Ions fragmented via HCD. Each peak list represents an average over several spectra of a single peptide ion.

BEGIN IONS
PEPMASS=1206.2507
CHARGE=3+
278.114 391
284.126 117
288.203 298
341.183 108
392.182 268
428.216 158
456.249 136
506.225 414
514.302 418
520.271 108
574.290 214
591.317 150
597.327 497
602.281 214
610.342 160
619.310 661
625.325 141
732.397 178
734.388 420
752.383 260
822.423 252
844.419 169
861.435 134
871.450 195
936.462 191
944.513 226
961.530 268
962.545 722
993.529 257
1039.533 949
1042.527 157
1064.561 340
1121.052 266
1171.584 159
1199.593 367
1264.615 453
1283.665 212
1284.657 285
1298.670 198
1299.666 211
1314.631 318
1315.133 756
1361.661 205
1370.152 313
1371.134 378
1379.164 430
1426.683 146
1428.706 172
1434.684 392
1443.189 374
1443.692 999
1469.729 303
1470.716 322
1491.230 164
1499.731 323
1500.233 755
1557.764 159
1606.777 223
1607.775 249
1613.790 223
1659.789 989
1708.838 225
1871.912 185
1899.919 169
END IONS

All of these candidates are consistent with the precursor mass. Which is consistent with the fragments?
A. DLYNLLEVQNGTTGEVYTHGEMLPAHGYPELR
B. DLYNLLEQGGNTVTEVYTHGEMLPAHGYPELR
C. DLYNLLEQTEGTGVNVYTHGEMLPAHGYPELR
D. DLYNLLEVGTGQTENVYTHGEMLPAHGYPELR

It's C: DLYNLLEQTEGTGVNVYTHGEMLPAHGYPELR. Matches among the b and y ions: 17 for A, 18 for B, 21 for C and 18 for D.

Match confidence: near certain, 99%
Assignments: {"288.203": "y2+", "514.302": "y4+", "734.388": "y6+", "871.450": "y7+", "1039.533": "y9+", "520.271": "y9++", "1283.665": "y11+", "1469.729": "y13+", "1606.777": "y14+", "1042.527": "y18++", "1199.593": "y22++", "1314.631": "y24++", "1443.189": "y26++", "1499.731": "y27++", "392.182": "b3+", "506.225": "b4+", "619.310": "b5+", "732.397": "b6+", "861.435": "b7+", "1434.684": "b13+", "1470.716": "b27++", "1370.152": "y25-NH3++", "1491.230": "y27-NH3++", "602.281": "b5-NH3+", "844.419": "b7-NH3+", "591.317": "a5+", "1284.657": "y11+ isotope", "1315.133": "y24++ isotope", "1443.692": "y26++ isotope", "1500.233": "y27++ isotope", "1607.775": "y14+ isotope"}